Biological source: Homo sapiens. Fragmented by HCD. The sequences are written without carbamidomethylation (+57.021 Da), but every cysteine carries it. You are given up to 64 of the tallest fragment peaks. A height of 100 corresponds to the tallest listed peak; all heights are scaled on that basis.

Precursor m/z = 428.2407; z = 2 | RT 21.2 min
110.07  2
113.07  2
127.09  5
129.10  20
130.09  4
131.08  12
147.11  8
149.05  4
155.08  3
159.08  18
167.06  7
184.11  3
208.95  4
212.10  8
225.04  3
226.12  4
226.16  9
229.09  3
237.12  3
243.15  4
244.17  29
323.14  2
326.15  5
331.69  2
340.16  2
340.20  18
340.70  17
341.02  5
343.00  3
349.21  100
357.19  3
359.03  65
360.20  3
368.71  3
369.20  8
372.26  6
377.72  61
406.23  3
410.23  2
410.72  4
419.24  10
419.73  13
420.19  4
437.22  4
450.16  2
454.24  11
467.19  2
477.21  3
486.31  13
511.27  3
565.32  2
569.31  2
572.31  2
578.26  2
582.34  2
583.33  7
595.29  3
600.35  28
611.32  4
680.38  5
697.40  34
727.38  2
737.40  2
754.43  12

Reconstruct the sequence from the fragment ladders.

Converting the precursor at m/z 428.2407 (2+) to neutral mass gives 854.467 Da.

y ladder, read from the C-terminal end, beginning with water plus a proton (19.018):
y1 147.11: +128.09 = K
y2 244.17: +97.06 = P
y3 372.26: +128.09 = K
y4 486.31: +114.05 = N
y5 600.35: +114.04 = N
y6 697.40: +97.05 = P
y7 754.43: +57.03 = G
Difference between MH+ and the last y ion: 101.04 = T

We match the spectrum to TGPNNKPK, calculated mass 854.461 Da.

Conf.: firm, 99%
Assigned peaks: 127.09 is internal GP-28 | 129.10 is y1-18 | 130.09 is y1-17 | 131.08 is a2 | 147.11 is y1 | 155.08 is internal GP | 159.08 is b2 | 184.11 is internal PN-28 | 212.10 is internal PN | 226.16 is y2-18 | 229.09 is internal NN | 243.15 is internal NK | 244.17 is y2 | 326.15 is internal PNN | 340.20 is internal NKP | 340.70 is y6-17^2+ | 349.21 is y6^2+ | 357.19 is internal NNK | 369.20 is y7-17^2+ | 372.26 is y3 | 377.72 is y7^2+ | 419.24 is prec-18^2+ | 419.73 is prec-17^2+ | 454.24 is internal PNNK | 467.19 is b5-17 | 486.31 is y4 | 583.33 is y5-17 | 595.29 is b6-17 | 600.35 is y5 | 680.38 is y6-17 | 697.40 is y6 | 737.40 is y7-17 | 754.43 is y7